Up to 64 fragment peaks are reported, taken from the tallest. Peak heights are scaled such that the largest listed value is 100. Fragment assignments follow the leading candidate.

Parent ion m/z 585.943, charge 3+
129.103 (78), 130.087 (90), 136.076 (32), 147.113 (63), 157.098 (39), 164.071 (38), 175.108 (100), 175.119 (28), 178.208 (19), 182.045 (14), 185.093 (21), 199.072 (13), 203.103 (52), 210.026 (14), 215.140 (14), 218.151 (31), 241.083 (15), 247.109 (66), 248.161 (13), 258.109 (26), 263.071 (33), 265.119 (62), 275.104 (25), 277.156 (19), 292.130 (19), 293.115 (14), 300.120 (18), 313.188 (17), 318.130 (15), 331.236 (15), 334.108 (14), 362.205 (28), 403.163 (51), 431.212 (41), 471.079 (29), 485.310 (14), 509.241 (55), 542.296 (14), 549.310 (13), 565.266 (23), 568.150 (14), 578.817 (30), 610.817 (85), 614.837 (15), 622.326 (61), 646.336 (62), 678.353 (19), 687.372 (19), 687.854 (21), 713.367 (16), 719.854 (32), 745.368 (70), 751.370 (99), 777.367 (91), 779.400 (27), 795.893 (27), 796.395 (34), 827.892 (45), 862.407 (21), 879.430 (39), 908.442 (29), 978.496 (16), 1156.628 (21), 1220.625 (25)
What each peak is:
ion	m/z
y1 +K	147.113
y2 +A	218.151
y3 +L	331.236
y5 +M[Oxidation]A	549.310
y6 +E	678.353
y7 +T	779.400
y8 +E	908.442
y11 +PSK	1220.625
y11(2+)	610.817
y12(2+) +A	646.336
y13(2+) +M[Oxidation]	719.854
y14(2+) +D	777.367
y15(2+) +T	827.892
b2 +TT	203.103
b3 +D	318.130
y1-H2O	129.103
y1-NH3	130.087
y5-CH4SO	485.310
y11-CH4SO	1156.628
y11-CH4SO(2+)	578.817
y13-CH4SO(2+)	687.854
y14-CH4SO(2+)	745.368
y15-CH4SO(2+)	795.893
b2-H2O	185.093
b3-H2O	300.120
a2	175.108
internal PSK	313.188
internal DM[Oxidation]A	334.108
y15-CH4SO(2+) 13C	796.395
Putative peptide: TTDM[Oxidation]APSKETEM[Oxidation]ALAK, 0.99
Explained intensity: 52% | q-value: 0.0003 | Source protein: Microtubule-associated protein 4 (MAP4, P27816) | Residues: 247-262 | Precursor neutral mass: 1754.807 Da

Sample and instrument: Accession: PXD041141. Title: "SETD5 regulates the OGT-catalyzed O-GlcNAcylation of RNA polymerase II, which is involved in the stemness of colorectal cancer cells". Sample source (organism): Homo sapiens. The sample: material: cells; genotype: overexpression of Flag-tagged SETD5 and OGT; treatment: Thiamet-G (OGA inhibitor); extract: anti-FLAG immunoprecipitation, SETD5 gel band in-gel tryptic digest. The peptides result from digestion with trypsin. The fragmentation method was HCD, and the measurements were made on Orbitrap Fusion Lumos.